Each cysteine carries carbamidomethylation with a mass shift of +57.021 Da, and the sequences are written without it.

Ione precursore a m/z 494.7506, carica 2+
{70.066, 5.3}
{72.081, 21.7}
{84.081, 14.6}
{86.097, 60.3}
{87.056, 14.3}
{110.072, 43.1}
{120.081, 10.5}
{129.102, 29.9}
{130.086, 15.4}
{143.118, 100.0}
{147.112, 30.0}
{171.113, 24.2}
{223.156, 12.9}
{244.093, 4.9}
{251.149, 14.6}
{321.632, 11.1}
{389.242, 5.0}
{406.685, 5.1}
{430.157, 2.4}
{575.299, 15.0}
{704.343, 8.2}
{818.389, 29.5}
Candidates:
1. GLNEADIEK | near certain
Molecular formula: C41H69N11O17 | Precursor error: -0.6 ppm | Matched intensity: 74% | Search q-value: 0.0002 | Observed mass: 987.487 Da | Residues the ladder does not order: G1-L2, A5-D6, I7-E8
Annotation:
imm K-NH3 84.08
imm L/I 86.10
imm N 87.06
y1-H2O 129.10
y1-NH3 130.09
a2 143.12
y1 147.11
b2 171.11
internal NE 244.09
y3 389.24
internal NEAD 430.16
y5 575.30
y6 704.34
y7 818.39

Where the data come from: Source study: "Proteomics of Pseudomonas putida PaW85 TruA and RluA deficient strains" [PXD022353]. The specimen is from Pseudomonas putida KT2440. Protease for the digest: trypsin. Spectra from LTQ Orbitrap XL.